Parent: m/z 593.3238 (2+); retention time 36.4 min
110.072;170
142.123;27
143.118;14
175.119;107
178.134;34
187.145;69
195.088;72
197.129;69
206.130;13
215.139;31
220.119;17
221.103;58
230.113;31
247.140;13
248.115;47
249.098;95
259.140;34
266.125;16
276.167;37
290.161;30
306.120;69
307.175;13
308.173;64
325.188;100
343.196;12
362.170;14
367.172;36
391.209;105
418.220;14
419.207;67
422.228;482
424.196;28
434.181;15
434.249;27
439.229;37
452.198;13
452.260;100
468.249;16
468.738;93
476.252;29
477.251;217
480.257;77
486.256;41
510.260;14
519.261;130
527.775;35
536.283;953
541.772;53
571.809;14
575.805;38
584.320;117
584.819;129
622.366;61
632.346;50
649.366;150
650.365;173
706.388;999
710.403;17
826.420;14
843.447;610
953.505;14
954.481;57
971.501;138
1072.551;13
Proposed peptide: LTQHGIPYTR
Match confidence: 99%
Modifications: none; Formula: C53H84N16O15; Calculated monoisotopic mass: 1184.6302 Da; Precursor error: +2.4 ppm; Matched intensity: 83%; Protein match: N-acetylglucosamine-1-phosphotransferase subunit gamma (GNPTG, Q9UJJ9); Measured neutral mass: 1184.633 Da; Residues whose order the peaks leave open: none
Identified fragments: [(110.072, "immonium H"), (175.119, "y1"), (187.145, "a2"), (195.088, "int(HG)"), (197.129, "b2-H2O"), (215.139, "b2"), (230.113, "int(TQ)"), (259.140, "y2-NH3"), (266.125, "int(QH)"), (276.167, "y2"), (308.173, "int(HGI)"), (325.188, "y5++"), (343.196, "b3"), (362.170, "int(PYT)"), (367.172, "int(TQH)"), (422.228, "y7++"), (424.196, "int(TQHG)"), (439.229, "y3"), (452.260, "a4"), (477.251, "y8-H2O++"), (480.257, "b4"), (486.256, "y8++"), (527.775, "y9-H2O++"), (536.283, "y4"), (584.320, "precursor-H2O++"), (584.819, "precursor-H2O++ isotope"), (622.366, "a6"), (632.346, "b6-H2O"), (649.366, "y5"), (650.365, "b6"), (706.388, "y6"), (826.420, "y7-NH3"), (843.447, "y7"), (954.481, "y8-NH3"), (971.501, "y8"), (1072.551, "y9")]

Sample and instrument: The sample under study is from Homo sapiens. Acquired with HCD fragmentation.